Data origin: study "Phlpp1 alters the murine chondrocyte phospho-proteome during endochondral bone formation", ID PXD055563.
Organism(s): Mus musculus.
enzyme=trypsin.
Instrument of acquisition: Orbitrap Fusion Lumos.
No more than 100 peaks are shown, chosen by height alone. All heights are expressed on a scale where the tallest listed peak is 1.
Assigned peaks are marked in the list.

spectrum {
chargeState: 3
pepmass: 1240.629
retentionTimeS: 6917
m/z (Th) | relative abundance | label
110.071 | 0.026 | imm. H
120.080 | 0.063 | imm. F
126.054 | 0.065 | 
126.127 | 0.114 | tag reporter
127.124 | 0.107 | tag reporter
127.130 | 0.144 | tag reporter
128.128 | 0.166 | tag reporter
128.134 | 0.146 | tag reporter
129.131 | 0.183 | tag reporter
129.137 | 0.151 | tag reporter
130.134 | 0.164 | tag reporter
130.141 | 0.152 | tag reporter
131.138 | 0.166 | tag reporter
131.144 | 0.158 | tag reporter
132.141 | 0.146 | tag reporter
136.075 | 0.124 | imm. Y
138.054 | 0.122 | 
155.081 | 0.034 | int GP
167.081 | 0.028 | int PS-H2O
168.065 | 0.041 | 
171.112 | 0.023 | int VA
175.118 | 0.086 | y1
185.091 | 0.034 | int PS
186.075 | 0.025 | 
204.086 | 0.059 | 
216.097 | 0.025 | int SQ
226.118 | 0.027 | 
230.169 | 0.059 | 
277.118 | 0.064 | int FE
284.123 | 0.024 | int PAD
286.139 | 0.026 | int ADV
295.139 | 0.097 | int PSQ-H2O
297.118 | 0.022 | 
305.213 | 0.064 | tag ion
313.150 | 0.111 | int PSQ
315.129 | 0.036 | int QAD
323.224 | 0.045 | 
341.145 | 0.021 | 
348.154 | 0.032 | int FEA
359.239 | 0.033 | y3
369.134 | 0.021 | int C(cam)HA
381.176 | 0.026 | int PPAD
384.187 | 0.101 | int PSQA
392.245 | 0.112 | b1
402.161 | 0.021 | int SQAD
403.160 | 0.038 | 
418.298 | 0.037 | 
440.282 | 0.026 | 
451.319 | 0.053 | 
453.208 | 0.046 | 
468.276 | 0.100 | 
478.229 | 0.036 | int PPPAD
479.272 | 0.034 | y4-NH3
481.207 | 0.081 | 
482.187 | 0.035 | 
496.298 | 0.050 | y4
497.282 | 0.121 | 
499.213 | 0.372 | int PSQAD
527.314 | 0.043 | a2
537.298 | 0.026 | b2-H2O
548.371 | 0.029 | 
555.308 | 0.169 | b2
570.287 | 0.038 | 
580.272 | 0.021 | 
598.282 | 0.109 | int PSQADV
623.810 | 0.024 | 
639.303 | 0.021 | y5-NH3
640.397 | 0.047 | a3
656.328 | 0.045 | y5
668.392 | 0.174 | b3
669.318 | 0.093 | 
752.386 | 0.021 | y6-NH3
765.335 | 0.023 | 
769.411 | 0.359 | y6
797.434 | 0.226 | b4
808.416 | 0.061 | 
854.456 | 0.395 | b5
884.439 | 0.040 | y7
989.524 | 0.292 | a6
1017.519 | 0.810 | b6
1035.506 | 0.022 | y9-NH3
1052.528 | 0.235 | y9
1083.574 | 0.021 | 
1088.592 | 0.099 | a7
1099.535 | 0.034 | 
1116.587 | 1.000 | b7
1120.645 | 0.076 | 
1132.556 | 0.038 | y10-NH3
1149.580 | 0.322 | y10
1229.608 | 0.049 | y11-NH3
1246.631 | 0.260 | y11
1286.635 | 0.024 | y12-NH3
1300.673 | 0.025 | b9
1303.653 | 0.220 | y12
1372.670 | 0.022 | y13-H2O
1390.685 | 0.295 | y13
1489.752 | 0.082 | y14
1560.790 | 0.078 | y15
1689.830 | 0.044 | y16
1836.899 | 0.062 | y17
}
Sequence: (tmtpro)-SYIEGYVPSQADVAVFEAVSGPPPADLC(cam)HALR
Probability: 0.99
Calculated mass: 3718.8626 Da
Share of listed intensity explained: 86%
Backbone bonds with an ion: 23 of 31
Source protein: Elongation factor 1-beta (Eef1b, O70251)
Protein positions: 23-54
Organism: Mus musculus